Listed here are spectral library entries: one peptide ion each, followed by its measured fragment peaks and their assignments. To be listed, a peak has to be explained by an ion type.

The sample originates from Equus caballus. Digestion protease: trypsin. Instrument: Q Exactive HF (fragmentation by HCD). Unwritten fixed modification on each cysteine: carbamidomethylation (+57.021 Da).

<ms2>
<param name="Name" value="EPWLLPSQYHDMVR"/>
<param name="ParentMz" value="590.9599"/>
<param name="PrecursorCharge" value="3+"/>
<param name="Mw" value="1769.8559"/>
<peak_mz>157.097 159.092 175.119 183.149 185.092 199.107 199.180 209.092 211.145 216.098 227.177 256.146 272.176 274.189 284.142 295.140 300.171 313.151 329.162 395.172 405.229 410.692 411.193 465.714 466.209 474.723 476.215 508.256 509.236 518.236 520.254 547.948 557.757 558.257 566.764 585.287 613.277 614.298 623.306 639.298 640.292 657.314 679.844 728.298 820.376 948.432 1018.442 1035.466 1132.519 1245.598</peak_mz>
<h>224 4148 712 283 397 515 531 1128 294 263 173 314 2200 176 366 679 1418 657 450 6299 942 215 226 523 844 382 304 880 404 2123 877 185 648 695 10000 173 249 342 2781 1166 525 1920 270 220 2130 890 186 1816 2356 221</h>
<annotation>"internal PS-28" "W immonium" "y(1)" "internal LP-28" "internal PS" "a(2)" "internal LL-28" "b(2)-18" "internal LP" "internal SQ" "internal LL" "internal PW-28" "internal WL-28" "y(2)" "internal PW" "internal PSQ-18" "internal WL" "internal PSQ" "y(5)^2" "b(3)-18" "y(3)" "y(6)^2" "y(6)^2 13C" "y(7)-18^2" "y(7)-17^2" "y(7)^2" "internal PSQY" "b(4)-18" "y(8)-18^2" "y(8)^2" "y(4)" "y(13)^3" "y(9)-18^2" "y(9)-18^2 13C" "y(9)^2" "parent-17^3" "internal PSQYH" "y(10)-18^2" "y(10)^2" "y(5)-18" "y(5)-17" "y(5)" "y(11)^2" "internal PSQYHD" "y(6)" "y(7)" "y(8)-17" "y(8)" "y(9)" "y(10)"</annotation>
</ms2>
Est. probability: 0.99

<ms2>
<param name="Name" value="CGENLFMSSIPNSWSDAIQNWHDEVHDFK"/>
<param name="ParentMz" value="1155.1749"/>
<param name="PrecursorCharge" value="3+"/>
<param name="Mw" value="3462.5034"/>
<peak_mz>294.181 299.135 301.113 347.102 375.205 409.207 414.196 444.118 461.146 528.256 546.258 556.219 557.203 572.248 574.228 645.336 687.272 693.307 704.275 721.299 774.384 835.324 852.337 871.402 889.397 920.922 939.370 1026.464 1114.489 1121.454 1122.480 1163.019 1211.034 1212.540 1219.557 1263.082 1298.096 1306.600 1326.593 1363.120 1363.596 1372.120 1436.639 1437.595 1445.644 1454.652 1567.735 1638.760 1753.796 1840.825 2307.998 2325.064</peak_mz>
<h>1769 657 302 1558 485 1262 613 1360 2343 358 1770 461 3662 297 2350 833 1208 493 1432 1257 1024 627 505 535 1332 363 445 1214 493 393 522 10000 434 862 1304 514 676 2004 856 412 567 1375 894 1575 1606 1156 658 1000 594 1130 409 981</h>
<annotation>"y(2)" "internal PNS" "internal GEN" "b(3)" "internal NLF" "y(3)" "internal GENL" "b(4)-17" "b(4)" "y(4)-18" "y(4)" "b(5)-18" "b(5)-17" "internal PNSWS" "b(5)" "y(5)" "internal PNSWSD" "a(6)" "b(6)-17" "b(6)" "y(6)" "b(7)-17" "b(7)" "y(7)-18" "y(7)" "y(15)^2" "b(8)" "y(8)" "y(18)^2" "b(10)-18" "b(10)-17" "y(19)^2" "y(20)-17^2" "y(9)" "y(20)^2" "y(21)^2" "y(22)-17^2" "y(22)^2" "y(10)" "y(23)-18^2" "y(23)-17^2" "y(23)^2" "y(11)-18" "b(13)" "y(24)^2" "y(11)" "y(12)" "y(13)" "y(14)" "y(15)" "y(19)-17" "y(19)"</annotation>
</ms2>
Est. probability: 0.99

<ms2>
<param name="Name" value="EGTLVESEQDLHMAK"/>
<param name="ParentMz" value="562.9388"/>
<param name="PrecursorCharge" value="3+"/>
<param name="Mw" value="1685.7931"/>
<peak_mz>201.124 218.150 270.109 288.121 349.188 383.192 413.202 477.231 486.250 529.749 585.267 594.274 599.335 643.806 714.359 825.391 842.418 971.461 1058.484 1187.523</peak_mz>
<h>7762 5463 4271 2172 4918 5217 2395 4066 6895 7042 10000 7094 3284 6046 5205 3055 5513 3480 8313 2332</h>
<annotation>"y(2)-17" "y(2)" "b(3)-18" "b(3)" "y(3)" "b(4)-18" "y(7)-17^2" "y(8)-18^2" "y(4)" "y(9)^2" "y(10)-18^2" "y(10)^2" "y(5)" "y(11)^2" "y(6)" "y(7)-17" "y(7)" "y(8)" "y(9)" "y(10)"</annotation>
</ms2>
Est. probability: 0.99

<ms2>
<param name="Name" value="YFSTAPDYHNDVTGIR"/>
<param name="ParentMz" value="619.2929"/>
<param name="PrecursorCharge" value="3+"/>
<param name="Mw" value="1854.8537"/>
<peak_mz>158.092 171.077 175.119 189.086 201.124 213.087 235.108 283.144 301.130 311.140 446.275 456.240 513.209 537.769 545.343 595.285 634.805 635.294 642.346 643.810 660.370 679.328 720.845 729.856 764.356 773.371 774.407 846.901 911.468 1074.531 1189.571 1286.614 1357.632</peak_mz>
<h>502 1218 4128 494 435 1008 558 9432 593 1740 639 1512 550 2568 1163 615 818 1051 676 10000 939 2888 513 810 761 2951 3466 655 2799 1523 680 2906 377</h>
<annotation>"y(1)-17" "internal ST-18" "y(1)" "internal ST" "internal VT" "internal PD" "internal FS" "a(2)" "internal YH" "b(2)" "y(4)" "y(8)^2" "internal PDYH" "y(9)^2" "y(5)" "y(10)^2" "y(11)-18^2" "y(11)-17^2" "y(6)-18" "y(11)^2" "y(6)" "y(12)^2" "y(13)-18^2" "y(13)^2" "y(14)-18^2" "y(14)^2" "y(7)" "y(15)^2" "y(8)" "y(9)" "y(10)" "y(11)" "y(12)"</annotation>
</ms2>
Est. probability: 0.99

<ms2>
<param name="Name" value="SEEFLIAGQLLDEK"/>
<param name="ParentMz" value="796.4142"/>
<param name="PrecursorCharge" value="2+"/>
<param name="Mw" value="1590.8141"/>
<peak_mz>189.087 217.082 257.124 258.146 276.155 299.173 328.113 346.125 370.210 390.203 391.181 465.199 475.184 493.194 504.268 578.282 588.264 606.277 617.349 728.377 772.383 802.431 873.469 986.553 1099.636 1246.707 1375.742</peak_mz>
<h>2774 4838 579 657 1018 687 671 5634 1223 956 2158 1217 1119 3112 2020 1253 1648 2264 1442 680 671 5871 10000 6770 3302 1215 507</h>
<annotation>"a(2)" "b(2)" "internal AGQ" "y(2)-18" "y(2)" "internal GQL" "b(3)-18" "b(3)" "internal IAGQ" "internal EFL" "y(3)" "a(4)" "b(4)-18" "b(4)" "y(4)" "a(5)" "b(5)-18" "b(5)" "y(5)" "y(6)-17" "b(7)-18" "y(7)" "y(8)" "y(9)" "y(10)" "y(11)" "y(12)"</annotation>
</ms2>
Est. probability: 0.99